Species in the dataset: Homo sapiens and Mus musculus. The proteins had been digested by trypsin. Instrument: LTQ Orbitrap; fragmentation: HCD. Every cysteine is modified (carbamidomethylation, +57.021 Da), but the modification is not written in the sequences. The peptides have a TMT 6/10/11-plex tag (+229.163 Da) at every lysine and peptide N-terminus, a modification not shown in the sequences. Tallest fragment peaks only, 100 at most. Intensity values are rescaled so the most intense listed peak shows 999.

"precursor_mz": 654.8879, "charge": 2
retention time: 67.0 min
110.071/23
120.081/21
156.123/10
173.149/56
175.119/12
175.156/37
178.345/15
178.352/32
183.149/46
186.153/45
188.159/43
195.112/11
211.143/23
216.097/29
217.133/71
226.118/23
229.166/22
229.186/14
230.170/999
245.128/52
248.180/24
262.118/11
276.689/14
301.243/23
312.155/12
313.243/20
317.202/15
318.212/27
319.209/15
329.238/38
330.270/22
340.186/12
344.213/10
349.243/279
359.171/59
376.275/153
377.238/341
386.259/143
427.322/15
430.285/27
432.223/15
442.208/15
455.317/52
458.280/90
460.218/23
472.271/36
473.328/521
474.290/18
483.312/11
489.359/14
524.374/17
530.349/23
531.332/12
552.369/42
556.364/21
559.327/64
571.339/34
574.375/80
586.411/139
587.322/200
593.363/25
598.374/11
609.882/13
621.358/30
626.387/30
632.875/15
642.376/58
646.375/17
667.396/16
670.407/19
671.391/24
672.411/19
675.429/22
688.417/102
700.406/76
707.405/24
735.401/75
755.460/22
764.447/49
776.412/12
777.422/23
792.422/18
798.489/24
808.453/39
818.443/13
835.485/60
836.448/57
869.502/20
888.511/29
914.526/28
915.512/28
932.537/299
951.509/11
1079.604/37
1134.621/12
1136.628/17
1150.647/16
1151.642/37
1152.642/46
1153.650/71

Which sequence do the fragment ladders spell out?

Charge 2+ and m/z 654.8879 put the neutral mass of the precursor at 1307.761 Da.

y ladder as read from the C-terminus, with water plus a proton (19.018) as the base:
y1 376.275: +357.257 = K(+229.16)
y2 473.328: +97.053 = P
y3 574.375: +101.047 = T
y4 688.417: +114.042 = N
y5 835.485: +147.068 = F
y6 932.537: +97.052 = P
Step from the final y ion to the whole peptide (MH+): 376.23 = F with the terminal +229.16

Take a proton (1.007) as the start and read the b series from the N-terminus:
b1 377.238: +376.231 = F with the terminal +229.16
b2 474.290: +97.052 = P
b3 621.358: +147.068 = F
b4 735.401: +114.043 = N
b5 836.448: +101.047 = T
From the last b ion to the whole peptide (MH+ - H2O): 454.31 = a gap that could be K(+229.16) + P

The peptide FPFNTPK is the match, with a theoretical mass of 1307.764 Da.

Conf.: confident
Fragment matches: imm(F) (120.081), intact tag (230.170), a(1) (349.243), PFN internal (359.171), y(1) (376.275), b(1) (377.238), y(2)-H2O (455.317), PFNT internal (460.218), y(2) (473.328), b(2) (474.290), y(3)-H2O (556.364), y(3) (574.375), a(3) (593.363), b(3) (621.358), precursor-NH3++ (646.375), y(4)-H2O (670.407), y(4)-NH3 (671.391), y(4) (688.417), a(4) (707.405), b(4) (735.401), a(5) (808.453), b(5)-H2O (818.443), y(5) (835.485), b(5) (836.448), y(6)-H2O (914.526), y(6)-NH3 (915.512), y(6) (932.537)